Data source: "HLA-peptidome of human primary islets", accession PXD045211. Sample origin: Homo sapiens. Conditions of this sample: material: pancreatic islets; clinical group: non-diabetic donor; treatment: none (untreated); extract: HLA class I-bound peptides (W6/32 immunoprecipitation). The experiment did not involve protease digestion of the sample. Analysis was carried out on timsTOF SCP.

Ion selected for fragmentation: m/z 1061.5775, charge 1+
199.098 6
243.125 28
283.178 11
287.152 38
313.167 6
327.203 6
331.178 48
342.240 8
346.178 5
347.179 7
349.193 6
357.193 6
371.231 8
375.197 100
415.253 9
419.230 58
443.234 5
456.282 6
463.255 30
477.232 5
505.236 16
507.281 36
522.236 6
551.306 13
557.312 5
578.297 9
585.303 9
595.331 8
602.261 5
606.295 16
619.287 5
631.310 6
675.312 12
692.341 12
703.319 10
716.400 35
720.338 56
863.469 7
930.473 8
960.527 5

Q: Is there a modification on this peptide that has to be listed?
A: No modification to report.

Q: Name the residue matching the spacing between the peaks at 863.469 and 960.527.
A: The gap equals 97.058 and corresponds to proline (P), which has a residue mass of 97.053.

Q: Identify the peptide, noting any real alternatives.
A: TPFPYNPLI
Match confidence: 0.99

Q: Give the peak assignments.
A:
y3: 342.240
b3: 346.178
b4: 443.234
y4: 456.282
FPYN internal: 522.236
a5: 578.297
PYNPL internal: 585.303
b5: 606.295
PFPYN internal: 619.287
a6: 692.341
y6: 716.400
b6: 720.338
y7: 863.469
b8: 930.473
y8: 960.527